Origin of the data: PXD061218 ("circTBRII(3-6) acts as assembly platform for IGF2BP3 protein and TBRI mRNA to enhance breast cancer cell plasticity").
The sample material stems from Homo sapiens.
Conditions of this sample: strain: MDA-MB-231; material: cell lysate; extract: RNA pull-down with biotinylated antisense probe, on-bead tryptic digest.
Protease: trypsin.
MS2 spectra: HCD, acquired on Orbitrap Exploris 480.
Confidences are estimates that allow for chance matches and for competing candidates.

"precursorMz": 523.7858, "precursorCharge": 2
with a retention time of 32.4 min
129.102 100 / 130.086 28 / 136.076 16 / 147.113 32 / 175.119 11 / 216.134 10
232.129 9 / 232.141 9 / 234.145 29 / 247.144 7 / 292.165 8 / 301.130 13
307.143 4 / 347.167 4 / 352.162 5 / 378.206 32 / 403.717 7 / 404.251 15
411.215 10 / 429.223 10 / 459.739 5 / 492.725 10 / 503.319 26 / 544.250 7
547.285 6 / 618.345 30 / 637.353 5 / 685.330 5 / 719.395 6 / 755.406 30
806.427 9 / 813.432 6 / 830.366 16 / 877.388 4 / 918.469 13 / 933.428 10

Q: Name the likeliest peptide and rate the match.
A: KYHN(deam)VGLSK
Reliability: very high, 99%
Also possible: nothing close

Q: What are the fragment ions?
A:
m/z 129.10: y1-H2O
m/z 130.09: y1-NH3
m/z 136.08: imm(Y)
m/z 147.11: y1
m/z 216.13: y2-H2O
m/z 234.15: y2
m/z 292.17: b2
m/z 301.13: internal YH
m/z 352.16: internal HN(deam)V
m/z 378.21: y7(2+)
m/z 404.25: y4
m/z 411.22: b3-H2O
m/z 429.22: b3
m/z 459.74: y8(2+)
m/z 503.32: y5
m/z 544.25: b4
m/z 618.35: y6
m/z 755.41: y7
m/z 813.43: b7
m/z 918.47: y8

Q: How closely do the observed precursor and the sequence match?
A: That is an error of +1.3 ppm, since the calculated m/z is 523.7851.

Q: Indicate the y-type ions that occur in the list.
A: y1, y2, y4, y5, y6, y7 and y8.

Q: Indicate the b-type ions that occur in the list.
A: b2, b3, b4 and b7.